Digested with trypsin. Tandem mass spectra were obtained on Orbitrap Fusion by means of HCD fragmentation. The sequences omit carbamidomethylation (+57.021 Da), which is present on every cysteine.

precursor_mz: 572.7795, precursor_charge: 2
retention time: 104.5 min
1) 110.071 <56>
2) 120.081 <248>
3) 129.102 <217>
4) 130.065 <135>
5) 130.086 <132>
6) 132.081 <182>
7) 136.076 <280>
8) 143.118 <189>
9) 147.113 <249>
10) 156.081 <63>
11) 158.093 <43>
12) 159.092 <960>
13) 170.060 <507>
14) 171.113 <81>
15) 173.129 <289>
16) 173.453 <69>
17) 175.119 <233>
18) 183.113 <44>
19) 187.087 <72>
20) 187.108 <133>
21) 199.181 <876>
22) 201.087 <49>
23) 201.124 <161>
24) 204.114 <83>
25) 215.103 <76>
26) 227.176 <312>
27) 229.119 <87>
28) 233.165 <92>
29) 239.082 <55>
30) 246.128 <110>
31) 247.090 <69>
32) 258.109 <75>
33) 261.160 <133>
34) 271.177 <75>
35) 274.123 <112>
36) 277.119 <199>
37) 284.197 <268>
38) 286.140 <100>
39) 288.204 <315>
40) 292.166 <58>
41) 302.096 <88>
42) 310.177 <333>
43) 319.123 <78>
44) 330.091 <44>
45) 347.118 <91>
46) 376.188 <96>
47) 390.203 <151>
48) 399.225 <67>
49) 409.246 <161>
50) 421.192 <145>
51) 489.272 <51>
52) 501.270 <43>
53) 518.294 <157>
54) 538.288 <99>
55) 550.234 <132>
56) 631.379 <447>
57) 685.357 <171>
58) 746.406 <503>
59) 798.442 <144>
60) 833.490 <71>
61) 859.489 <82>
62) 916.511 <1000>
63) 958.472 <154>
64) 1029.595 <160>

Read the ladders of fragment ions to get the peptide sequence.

The precursor appears at m/z 572.7795 with charge 2+; its neutral mass is 1143.544 Da.

y series, read from the C-terminus, beginning at water plus a proton (19.018):
y1 147.113: +128.095 = K
y2 310.177: +163.064 = Y
y3 409.246: +99.069 = V
y4 538.288: +129.042 = E
y5 685.357: +147.069 = F
y6 798.442: +113.085 = L/I
y7 958.472: +160.030 = C(+57.02)
Mass difference, last y ion to MH+: 186.08 = W

The assignment is WCLFEVYK, and calculation gives its mass as 1143.542 Da. The mass differences alone cannot distinguish L from I.

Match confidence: 99%
Explained peaks:
imm. W	159.092
y2	310.177
imm. Y	136.076
y1	147.113
imm. F	120.081
y1-H2O	129.102
y5	685.357
y3	409.246
y7	958.472
int. LFE	390.203
int. CLF	421.192
y6	798.442
y1-NH3	130.086
int. CLFE	550.234
y4	538.288
int. FEV	376.188
b2	347.118
a2	319.123
y2-H2O	292.166
int. LFEV	489.272
Probable second peptide in the scan: ILGIDITELR [z=2] - y1 175.119, b2 227.176, b3 284.197, y2 288.204, y4 518.294, y5 631.379, y6 746.406, y7 859.489, y8 916.511, y9 1029.595